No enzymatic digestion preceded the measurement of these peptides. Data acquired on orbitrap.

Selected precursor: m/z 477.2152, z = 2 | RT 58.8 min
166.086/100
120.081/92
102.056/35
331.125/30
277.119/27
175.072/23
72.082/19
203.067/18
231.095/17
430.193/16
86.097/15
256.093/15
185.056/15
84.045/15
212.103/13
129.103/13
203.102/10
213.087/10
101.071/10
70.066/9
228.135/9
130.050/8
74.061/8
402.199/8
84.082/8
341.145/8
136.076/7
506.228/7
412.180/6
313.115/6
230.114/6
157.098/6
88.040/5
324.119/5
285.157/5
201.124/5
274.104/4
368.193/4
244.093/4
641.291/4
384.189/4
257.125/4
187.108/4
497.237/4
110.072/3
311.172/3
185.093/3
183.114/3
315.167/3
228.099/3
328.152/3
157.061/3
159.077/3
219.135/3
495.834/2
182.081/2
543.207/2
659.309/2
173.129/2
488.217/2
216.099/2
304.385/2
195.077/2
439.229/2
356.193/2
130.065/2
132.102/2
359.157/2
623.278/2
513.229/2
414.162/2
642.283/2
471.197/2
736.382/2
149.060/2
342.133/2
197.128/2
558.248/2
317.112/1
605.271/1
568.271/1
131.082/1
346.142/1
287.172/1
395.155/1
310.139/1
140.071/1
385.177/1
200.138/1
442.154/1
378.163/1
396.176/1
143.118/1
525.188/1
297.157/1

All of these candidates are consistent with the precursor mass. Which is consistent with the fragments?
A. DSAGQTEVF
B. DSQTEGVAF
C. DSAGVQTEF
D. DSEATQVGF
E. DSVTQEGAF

C, i.e. DSAGVQTEF. Matches among the b and y ions: 4 for A, 3 for B, 7 for C, 2 for D and 2 for E.

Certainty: very strong
Peak annotations: imm(V) 72.082, imm(T) 74.061, imm(E-H2O) 84.045, a1 88.040, imm(Q) 101.071, imm(E) 102.056, imm(F) 120.081, GV-CO internal 129.103, SA-CO internal 131.082, GV internal 157.098, SA internal 159.077, y1 166.086, a2 175.072, b2-H2O 185.056, VQ-CO internal 200.138, b2 203.067, TE-CO internal 203.102, QT-H2O internal 212.103, TE-H2O internal 213.087, SAG internal 216.099, VQ internal 228.135, QT internal 230.114, TE internal 231.095, b3-H2O 256.093, b3 274.104, y2-H2O 277.119, GVQ internal 285.157, b4-H2O 313.115, SAGV internal 315.167, b4 331.125, QTE-H2O internal 341.145, AGVQ internal 356.193, QTE internal 359.157, y3-H2O 378.163, y3 396.176, a5 402.199, b5-H2O 412.180, b5 430.193, y4-H2O 506.228, b6 558.248, b7-H2O 641.291